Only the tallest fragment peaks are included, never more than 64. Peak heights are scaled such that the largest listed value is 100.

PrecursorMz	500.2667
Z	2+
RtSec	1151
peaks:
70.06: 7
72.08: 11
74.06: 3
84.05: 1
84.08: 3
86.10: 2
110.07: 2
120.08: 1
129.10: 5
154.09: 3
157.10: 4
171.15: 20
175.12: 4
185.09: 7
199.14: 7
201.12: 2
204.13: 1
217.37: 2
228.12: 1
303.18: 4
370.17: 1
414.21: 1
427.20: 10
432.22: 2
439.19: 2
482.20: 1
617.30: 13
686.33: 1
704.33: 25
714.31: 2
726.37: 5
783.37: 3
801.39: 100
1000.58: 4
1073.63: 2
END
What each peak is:
y1: 175.12
y2: 303.18
y3: 432.22
y5: 617.30
y6: 704.33
y7: 801.39
b2: 199.14
y3-H2O: 414.21
y7-H2O: 783.37
a2: 171.15
internal PS-CO: 157.10
internal PS: 185.09
internal PSGQ: 370.17
Imm-V: 72.08
Imm-E-H2O: 84.05
Candidates, best first:
* VVPSGQEQR - 99%
PTMs: none
Chemical formula: C41H70N14O15
Calculated monoisotopic mass: 998.5145 Da
Explained intensity: 78%
Backbone bonds with an ion: 6 of 8
Source protein: HLA class I histocompatibility antigen, C alpha chain (HLA-C, P10321)
Protein positions: 272-280
Organism: Homo sapiens
Measured neutral mass: 998.519 Da

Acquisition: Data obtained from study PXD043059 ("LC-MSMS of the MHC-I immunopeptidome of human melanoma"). This one is from Homo sapiens. Conditions of this sample: extract: MHC class I immunoprecipitated peptides. Sample preparation did not include digestion with a protease. The instrument in this experiment was orbitrap.